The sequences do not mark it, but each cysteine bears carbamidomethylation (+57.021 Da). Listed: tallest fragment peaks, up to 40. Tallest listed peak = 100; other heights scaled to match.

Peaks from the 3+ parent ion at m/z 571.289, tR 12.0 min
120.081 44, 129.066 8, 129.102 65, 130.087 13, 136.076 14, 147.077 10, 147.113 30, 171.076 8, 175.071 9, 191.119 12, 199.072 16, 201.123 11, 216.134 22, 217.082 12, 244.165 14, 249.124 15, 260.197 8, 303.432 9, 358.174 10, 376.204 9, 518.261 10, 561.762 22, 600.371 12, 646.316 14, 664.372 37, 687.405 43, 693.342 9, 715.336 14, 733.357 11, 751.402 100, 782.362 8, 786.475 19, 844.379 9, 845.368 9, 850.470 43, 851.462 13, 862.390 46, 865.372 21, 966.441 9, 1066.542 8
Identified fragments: 147.113 (y1 +K), 260.197 (y2 +I), 664.372 (y6), 751.402 (y7 +S), 376.204 (y7++), 850.470 (y8 +V), 1066.542 (y10 +SE), 216.134 (b2 +SK), 518.261 (b5 +SSQ), 646.316 (b6 +Q), 862.390 (b8 +SE), 129.102 (y1-H2O), 130.087 (y1-NH3), 600.371 (y6-CH4SO), 687.405 (y7-CH4SO), 786.475 (y8-CH4SO), 715.336 (b7-H2O), 358.174 (b7-H2O++), 844.379 (b8-H2O), 845.368 (b8-NH3), 147.077 (internal-SS-CO), 175.071 (internal-SS), 199.072 (internal-SE-H2O), 201.123 (internal-SL), 217.082 (internal-SE)
Best match: SKSSQQSEVSGM(ox)SLIK
Posterior probability: 0.98
Elemental formula: C69H122N20O28S
Cleavages seen: 8 of 15
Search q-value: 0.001
Residues whose order the peaks leave open: S1-K2, S3-Q5, S7-E8, G11-L14

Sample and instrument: Proteins were subjected to digestion with trypsin. How were the ions fragmented? By HCD.